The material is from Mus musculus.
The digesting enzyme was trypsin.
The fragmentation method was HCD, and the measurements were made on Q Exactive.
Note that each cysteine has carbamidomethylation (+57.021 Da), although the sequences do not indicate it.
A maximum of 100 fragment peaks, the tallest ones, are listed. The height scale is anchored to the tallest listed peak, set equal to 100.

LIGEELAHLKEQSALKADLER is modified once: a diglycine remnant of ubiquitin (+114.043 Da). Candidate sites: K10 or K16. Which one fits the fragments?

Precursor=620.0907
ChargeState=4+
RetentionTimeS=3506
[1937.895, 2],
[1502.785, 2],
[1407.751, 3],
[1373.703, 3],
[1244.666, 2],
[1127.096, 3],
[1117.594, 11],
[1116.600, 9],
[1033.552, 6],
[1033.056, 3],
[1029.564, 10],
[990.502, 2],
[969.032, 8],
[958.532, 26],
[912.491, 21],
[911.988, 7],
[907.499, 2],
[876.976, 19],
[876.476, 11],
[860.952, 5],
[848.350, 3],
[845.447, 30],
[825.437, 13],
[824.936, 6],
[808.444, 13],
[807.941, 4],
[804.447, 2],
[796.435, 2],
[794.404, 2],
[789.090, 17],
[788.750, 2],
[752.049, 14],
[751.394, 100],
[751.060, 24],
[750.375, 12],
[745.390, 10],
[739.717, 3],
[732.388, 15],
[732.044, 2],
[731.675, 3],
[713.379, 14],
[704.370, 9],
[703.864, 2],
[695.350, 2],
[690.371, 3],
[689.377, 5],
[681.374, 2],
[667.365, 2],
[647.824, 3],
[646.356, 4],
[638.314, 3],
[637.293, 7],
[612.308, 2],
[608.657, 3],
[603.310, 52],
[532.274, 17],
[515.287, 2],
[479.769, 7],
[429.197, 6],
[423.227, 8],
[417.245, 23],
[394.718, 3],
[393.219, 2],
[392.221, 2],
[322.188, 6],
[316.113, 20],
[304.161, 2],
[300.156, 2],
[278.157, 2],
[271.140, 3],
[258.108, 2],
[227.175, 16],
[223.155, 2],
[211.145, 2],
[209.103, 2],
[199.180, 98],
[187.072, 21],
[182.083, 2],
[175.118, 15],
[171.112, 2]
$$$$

Judged by y8 at 1029.564, y9 at 1116.600 and y11 at 1373.703, the fit is to K16 and not to K10. The position is K16, as in LIGEELAHLKEQSALK(gg)ADLER.

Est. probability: 99%
Marked peaks: y1 = 175.12; y2 = 304.16; y3 = 417.25; y4 = 532.27; y5 = 603.31; y6 = 845.45; y6^2 = 423.23; y7 = 958.53; y7^2 = 479.77; y8 = 1029.56; y8^2 = 515.29; y9 = 1116.60; y10 = 1244.67; y11 = 1373.70; y12^2 = 751.39; y13^2 = 807.94; y14^2 = 876.48; y15^2 = 911.99; y17^2 = 1033.06; y18^3 = 732.04; y19^3 = 751.06; y20^3 = 788.75; b2 = 227.18; b12^2 = 681.37; b14-17 = 1502.79; b15-17^2 = 808.44; a2 = 199.18; internal-IG = 171.11; internal-GE = 187.07; internal-AH = 209.10; internal-EQ = 258.11; internal-IGE = 300.16; internal-GEE = 316.11; internal-LAH = 322.19; internal-IGEE = 429.20; y14^2 13C = 876.98; y17^2 13C = 1033.55; y9 13C = 1117.59